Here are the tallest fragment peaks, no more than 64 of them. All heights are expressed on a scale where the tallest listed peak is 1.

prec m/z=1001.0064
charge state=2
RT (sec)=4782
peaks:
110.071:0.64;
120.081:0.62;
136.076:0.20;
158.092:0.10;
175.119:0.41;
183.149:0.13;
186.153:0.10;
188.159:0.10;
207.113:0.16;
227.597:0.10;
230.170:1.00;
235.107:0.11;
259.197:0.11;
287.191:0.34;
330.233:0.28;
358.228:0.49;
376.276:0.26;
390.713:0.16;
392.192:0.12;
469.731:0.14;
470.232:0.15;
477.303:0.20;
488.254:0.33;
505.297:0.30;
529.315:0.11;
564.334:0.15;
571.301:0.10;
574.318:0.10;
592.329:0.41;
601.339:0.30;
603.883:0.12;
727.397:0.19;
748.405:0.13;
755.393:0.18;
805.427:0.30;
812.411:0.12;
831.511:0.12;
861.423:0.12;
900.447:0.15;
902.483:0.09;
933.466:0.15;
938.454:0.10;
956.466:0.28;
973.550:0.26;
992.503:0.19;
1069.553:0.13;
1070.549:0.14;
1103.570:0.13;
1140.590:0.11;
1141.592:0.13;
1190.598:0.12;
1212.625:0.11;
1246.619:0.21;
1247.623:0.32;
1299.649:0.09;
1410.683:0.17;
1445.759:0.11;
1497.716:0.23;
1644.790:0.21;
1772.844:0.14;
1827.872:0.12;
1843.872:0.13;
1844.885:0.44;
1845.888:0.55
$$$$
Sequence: (tmt)-GAFSYGSGLAASFFSFR - almost certain, 99%
PTMs: a TMT 6/10/11-plex tag on the N-terminus | Molecular formula: C92[13C]4H134N21[15N]O25 | Calculated monoisotopic mass: 1999.9995 Da | Matched intensity: 50% | Cleavages seen: 10 of 16 | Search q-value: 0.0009 | Organism: Mus musculus | Specificity: one end was not made by the enzyme | Order not shown by the fragments: S7-G8, A11-F16
Peak annotations:
ion	m/z
tag ion	230.170
immonium F	120.081
b2	358.228
y1	175.119
b4	592.329
b1	287.191
y12 13C	1247.623
b3	505.297
a2	330.233
b8	956.466
y12	1246.619
immonium Y	136.076
a3	477.303
a5	727.397
b5	755.393
a4	564.334
b9 13C	1070.549
b9	1069.553
b10 13C	1141.592
b6	812.411
y3-NH3	392.192
y7	861.423
a1	259.197
b10	1140.590
b4-H2O	574.318
y1-NH3	158.092
b8-H2O	938.454

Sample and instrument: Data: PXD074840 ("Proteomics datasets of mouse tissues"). Organism of origin: Mus musculus. Sample details: strain: C57BL/6N; sex: male and female mixed in TMT set. Proteolytic enzyme: trypsin. Fragmentation by HCD; spectra measured on Orbitrap Exploris 240.